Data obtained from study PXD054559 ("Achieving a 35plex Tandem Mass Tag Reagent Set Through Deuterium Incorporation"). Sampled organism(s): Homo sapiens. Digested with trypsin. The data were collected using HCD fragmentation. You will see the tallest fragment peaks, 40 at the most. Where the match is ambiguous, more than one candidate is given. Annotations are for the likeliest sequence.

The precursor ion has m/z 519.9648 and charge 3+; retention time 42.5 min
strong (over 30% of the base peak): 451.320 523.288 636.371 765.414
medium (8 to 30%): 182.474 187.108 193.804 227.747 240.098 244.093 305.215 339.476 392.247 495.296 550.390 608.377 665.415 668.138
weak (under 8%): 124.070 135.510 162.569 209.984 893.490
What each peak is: int QD at 244.093 | intact tag at 305.215 | b1 at 392.247 | y1 at 451.320 | a2 at 495.296 | b2 at 523.288 | y2 at 550.390 | a3 at 608.377 | b3 at 636.371 | y3 at 665.415 | b4 at 765.414
Peptide: [+304.2071]-SMIEQDVK[+304.2071] - secure
Mods: a TMTpro tag on the N-terminus and a TMTpro tag on K8
Calculated mass: 1556.8729 Da
Precursor error: -0.2 ppm
Backbone bonds with an ion: 7 of 7
Protein match: TBC1 domain family member 5 (TBC1D5, Q92609)
Position in protein: 161-168
Taxon: Homo sapiens
Observed mass: 1556.873 Da
Residues the ladder does not order: none